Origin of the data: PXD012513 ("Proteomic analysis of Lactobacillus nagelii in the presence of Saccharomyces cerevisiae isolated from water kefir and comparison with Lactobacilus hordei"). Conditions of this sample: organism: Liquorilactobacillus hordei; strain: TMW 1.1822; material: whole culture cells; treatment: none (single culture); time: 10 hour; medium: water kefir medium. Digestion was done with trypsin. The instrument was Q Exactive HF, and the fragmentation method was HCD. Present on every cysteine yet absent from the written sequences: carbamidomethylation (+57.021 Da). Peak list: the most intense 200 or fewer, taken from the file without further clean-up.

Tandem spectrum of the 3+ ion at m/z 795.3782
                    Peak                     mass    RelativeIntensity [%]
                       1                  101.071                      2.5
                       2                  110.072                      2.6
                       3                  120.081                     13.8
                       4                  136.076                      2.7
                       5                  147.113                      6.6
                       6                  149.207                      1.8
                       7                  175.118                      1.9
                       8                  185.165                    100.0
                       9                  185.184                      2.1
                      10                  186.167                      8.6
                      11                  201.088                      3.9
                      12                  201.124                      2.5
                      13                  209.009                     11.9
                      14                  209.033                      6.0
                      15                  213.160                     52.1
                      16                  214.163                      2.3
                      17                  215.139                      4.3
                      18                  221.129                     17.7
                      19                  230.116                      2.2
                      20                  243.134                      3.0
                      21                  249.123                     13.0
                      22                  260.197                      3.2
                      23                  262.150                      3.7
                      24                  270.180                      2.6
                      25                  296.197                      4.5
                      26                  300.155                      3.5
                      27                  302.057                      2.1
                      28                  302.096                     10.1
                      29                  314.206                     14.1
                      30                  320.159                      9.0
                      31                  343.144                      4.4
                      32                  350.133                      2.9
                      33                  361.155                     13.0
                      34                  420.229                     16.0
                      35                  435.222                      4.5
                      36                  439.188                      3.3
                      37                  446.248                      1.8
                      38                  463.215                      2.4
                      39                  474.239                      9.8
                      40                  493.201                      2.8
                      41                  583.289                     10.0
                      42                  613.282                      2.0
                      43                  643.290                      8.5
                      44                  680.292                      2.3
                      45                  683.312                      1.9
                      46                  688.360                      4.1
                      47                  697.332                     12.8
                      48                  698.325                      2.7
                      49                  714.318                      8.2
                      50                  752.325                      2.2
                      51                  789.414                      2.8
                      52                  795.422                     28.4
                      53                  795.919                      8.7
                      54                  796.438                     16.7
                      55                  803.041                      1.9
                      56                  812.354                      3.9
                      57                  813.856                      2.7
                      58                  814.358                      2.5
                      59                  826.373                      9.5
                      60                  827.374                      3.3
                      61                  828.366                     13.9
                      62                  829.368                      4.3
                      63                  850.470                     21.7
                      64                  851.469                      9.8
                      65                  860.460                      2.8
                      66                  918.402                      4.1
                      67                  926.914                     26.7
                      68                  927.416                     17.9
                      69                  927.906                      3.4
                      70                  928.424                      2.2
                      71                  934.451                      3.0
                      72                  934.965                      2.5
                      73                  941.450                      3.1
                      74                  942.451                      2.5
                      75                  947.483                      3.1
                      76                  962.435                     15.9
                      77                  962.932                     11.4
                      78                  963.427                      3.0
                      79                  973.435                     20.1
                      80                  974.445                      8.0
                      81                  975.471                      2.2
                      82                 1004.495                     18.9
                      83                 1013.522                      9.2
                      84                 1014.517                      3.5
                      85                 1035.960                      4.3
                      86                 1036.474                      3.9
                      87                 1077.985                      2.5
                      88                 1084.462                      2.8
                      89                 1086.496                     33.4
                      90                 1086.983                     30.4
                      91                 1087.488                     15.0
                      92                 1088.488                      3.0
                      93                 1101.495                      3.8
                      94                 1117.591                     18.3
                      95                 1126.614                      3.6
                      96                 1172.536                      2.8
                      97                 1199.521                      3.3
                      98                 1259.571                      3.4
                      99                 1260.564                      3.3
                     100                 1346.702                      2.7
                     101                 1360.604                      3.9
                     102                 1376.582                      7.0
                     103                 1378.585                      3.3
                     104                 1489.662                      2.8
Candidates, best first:
1. LVTFAPEHETSAQFENYCLK	firm
Mods: only the fixed ones | Precursor mass error: -1.1 ppm | Intensity explained: 55% | Cleavages seen: 17 of 19 | Protein's organism: Liquorilactobacillus hordei | Neutral mass: 2383.113 Da
Matched peaks: 101.07 immonium Q, 110.07 immonium H, 120.08 immonium F, 136.08 immonium Y, 147.11 y1, 185.17 a2, 186.17 a2 isotope, 201.12 int VT, 213.16 b2, 214.16 b2 isotope, 221.13 int TF-28, 249.12 int TF, 260.20 y2, 296.20 b3-18, 314.21 b3, 320.16 int TFA, 420.23 y3, 493.20 int PEHE, 583.29 y4, 697.33 y5, 813.86 y13^2+, 814.36 y13^2+ isotope, 826.37 y6, 827.37 y6 isotope, 918.40 y15-17^2+, 926.91 y15^2+, 927.42 y15^2+ isotope, 962.44 y16^2+, 962.93 y16^2+ isotope, 963.43 y16^2+ 2nd isotope, 973.44 y7, 974.45 y7 isotope, 1035.96 y17^2+, 1077.99 y18-17^2+, 1084.46 y8-17, 1086.50 y18^2+, 1101.50 y8, 1172.54 y9, 1259.57 y10, 1260.56 y10 isotope, 1360.60 y11, 1489.66 y12